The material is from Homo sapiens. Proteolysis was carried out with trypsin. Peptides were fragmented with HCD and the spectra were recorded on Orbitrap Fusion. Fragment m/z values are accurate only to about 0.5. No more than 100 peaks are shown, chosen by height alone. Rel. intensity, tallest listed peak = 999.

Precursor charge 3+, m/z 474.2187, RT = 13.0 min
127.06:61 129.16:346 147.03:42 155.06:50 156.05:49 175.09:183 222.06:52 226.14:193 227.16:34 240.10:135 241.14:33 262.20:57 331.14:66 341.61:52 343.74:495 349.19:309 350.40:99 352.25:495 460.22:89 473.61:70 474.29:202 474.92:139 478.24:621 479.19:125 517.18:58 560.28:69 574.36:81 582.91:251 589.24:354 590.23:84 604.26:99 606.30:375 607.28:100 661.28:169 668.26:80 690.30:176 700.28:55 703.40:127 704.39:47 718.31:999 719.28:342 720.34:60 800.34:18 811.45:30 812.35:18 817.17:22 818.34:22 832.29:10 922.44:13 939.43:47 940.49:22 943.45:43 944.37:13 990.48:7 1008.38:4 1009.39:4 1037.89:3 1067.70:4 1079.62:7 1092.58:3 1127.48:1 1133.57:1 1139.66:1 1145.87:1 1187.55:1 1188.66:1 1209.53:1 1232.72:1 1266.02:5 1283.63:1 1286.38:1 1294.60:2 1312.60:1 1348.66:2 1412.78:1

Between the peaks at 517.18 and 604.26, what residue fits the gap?
Delta = 87.08; match: serine (S) (residue mass 87.03).

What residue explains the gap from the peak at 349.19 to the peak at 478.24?
A residue mass of 129.04, that of glutamate (E), matches the observed gap of 129.05.

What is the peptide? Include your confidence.
SSREGSGGPQESSR (almost certain)

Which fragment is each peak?
262.20 (y2), 349.19 (y3), 478.24 (y4), 240.10 (y4(2+)), 606.30 (y5), 703.40 (y6), 352.25 (y6(2+)), 460.22 (b4), 517.18 (b5), 604.26 (b6), 661.28 (b7), 718.31 (b8), 943.45 (b10), 589.24 (y5-NH3), 700.28 (b8-H2O), 147.03 (a2), 690.30 (a8), 175.09 (y1 or b2), 479.19 (y4 iso1), 590.23 (y5-NH3 iso1), 607.28 (y5 iso1), 704.39 (y6 iso1), 719.28 (b8 iso1), 944.37 (b10 iso1)

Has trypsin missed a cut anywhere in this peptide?
Uncut after R3; total 1.

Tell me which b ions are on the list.
b4, b5, b6, b7, b8 and b10.